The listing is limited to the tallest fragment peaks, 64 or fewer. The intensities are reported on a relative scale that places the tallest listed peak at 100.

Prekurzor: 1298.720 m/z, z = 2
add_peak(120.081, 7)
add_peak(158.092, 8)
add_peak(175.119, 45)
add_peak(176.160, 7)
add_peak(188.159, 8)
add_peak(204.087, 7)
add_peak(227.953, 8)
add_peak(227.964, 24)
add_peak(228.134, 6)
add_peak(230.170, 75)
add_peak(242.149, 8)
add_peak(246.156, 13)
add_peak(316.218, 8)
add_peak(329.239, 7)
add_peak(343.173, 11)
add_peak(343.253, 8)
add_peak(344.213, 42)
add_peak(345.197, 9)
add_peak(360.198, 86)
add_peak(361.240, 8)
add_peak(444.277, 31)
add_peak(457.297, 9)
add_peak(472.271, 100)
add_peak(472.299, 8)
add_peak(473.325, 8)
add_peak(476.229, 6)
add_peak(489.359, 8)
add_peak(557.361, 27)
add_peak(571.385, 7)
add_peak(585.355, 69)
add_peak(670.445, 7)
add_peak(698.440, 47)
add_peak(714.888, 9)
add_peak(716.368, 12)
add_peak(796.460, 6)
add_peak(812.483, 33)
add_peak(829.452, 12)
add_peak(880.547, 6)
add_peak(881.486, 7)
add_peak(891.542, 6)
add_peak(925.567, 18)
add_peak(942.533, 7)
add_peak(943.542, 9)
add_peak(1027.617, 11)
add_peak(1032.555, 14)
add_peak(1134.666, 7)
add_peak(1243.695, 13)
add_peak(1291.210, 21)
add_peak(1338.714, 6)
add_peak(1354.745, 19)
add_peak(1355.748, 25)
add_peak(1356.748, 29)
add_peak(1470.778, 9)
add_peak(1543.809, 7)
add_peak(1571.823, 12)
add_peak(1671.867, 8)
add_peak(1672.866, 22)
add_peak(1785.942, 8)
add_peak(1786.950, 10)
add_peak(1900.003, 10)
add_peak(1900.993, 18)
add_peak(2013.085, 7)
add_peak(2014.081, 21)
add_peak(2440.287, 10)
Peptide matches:
- (tmt)-NQILNLTTDNANILLQIDNAR - 99%
Formula: C108[13C]4H191N32[15N]O37
Calculated mass: 2595.4183 Da
Intensity explained: 66%
Bonds covered: 13 of 20
Neutral mass: 2595.425 Da
Fragment assignments:
add_peak(120.081, 7) <unassigned>
add_peak(158.092, 8) <y1-NH3>
add_peak(175.119, 45) <y1>
add_peak(176.160, 7) <unassigned>
add_peak(188.159, 8) <unassigned>
add_peak(204.087, 7) <unassigned>
add_peak(227.953, 8) <unassigned>
add_peak(227.964, 24) <unassigned>
add_peak(228.134, 6) <int(LN)>
add_peak(230.170, 75) <cleaved tag>
add_peak(242.149, 8) <int(QI)>
add_peak(246.156, 13) <y2>
add_peak(316.218, 8) <a1>
add_peak(329.239, 7) <unassigned>
add_peak(343.173, 11) <y3-NH3>
add_peak(343.253, 8) <unassigned>
add_peak(344.213, 42) <b1>
add_peak(345.197, 9) <unassigned>
add_peak(360.198, 86) <y3>
add_peak(361.240, 8) <unassigned>
add_peak(444.277, 31) <a2>
add_peak(457.297, 9) <unassigned>
add_peak(472.271, 100) <b2>
add_peak(472.299, 8) <unassigned>
add_peak(473.325, 8) <unassigned>
add_peak(476.229, 6) <unassigned>
add_peak(489.359, 8) <unassigned>
add_peak(557.361, 27) <a3>
add_peak(571.385, 7) <unassigned>
add_peak(585.355, 69) <b3>
add_peak(670.445, 7) <a4>
add_peak(698.440, 47) <b4>
add_peak(714.888, 9) <unassigned>
add_peak(716.368, 12) <y6>
add_peak(796.460, 6) <unassigned>
add_peak(812.483, 33) <b5>
add_peak(829.452, 12) <y7>
add_peak(880.547, 6) <unassigned>
add_peak(881.486, 7) <unassigned>
add_peak(891.542, 6) <unassigned>
add_peak(925.567, 18) <b6>
add_peak(942.533, 7) <y8>
add_peak(943.542, 9) <unassigned>
add_peak(1027.617, 11) <unassigned>
add_peak(1032.555, 14) <unassigned>
add_peak(1134.666, 7) <unassigned>
add_peak(1243.695, 13) <unassigned>
add_peak(1291.210, 21) <unassigned>
add_peak(1338.714, 6) <b10-H2O>
add_peak(1354.745, 19) <y12>
add_peak(1355.748, 25) <y12 M+1>
add_peak(1356.748, 29) <y12 M+2>
add_peak(1470.778, 9) <unassigned>
add_peak(1543.809, 7) <unassigned>
add_peak(1571.823, 12) <unassigned>
add_peak(1671.867, 8) <y15>
add_peak(1672.866, 22) <unassigned>
add_peak(1785.942, 8) <unassigned>
add_peak(1786.950, 10) <unassigned>
add_peak(1900.003, 10) <unassigned>
add_peak(1900.993, 18) <unassigned>
add_peak(2013.085, 7) <unassigned>
add_peak(2014.081, 21) <unassigned>
add_peak(2440.287, 10) <unassigned>

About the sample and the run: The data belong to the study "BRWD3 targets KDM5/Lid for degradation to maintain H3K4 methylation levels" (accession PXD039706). organism=Drosophila melanogaster. The proteins were cleaved with trypsin. Instrument: Orbitrap Fusion; fragmentation: HCD.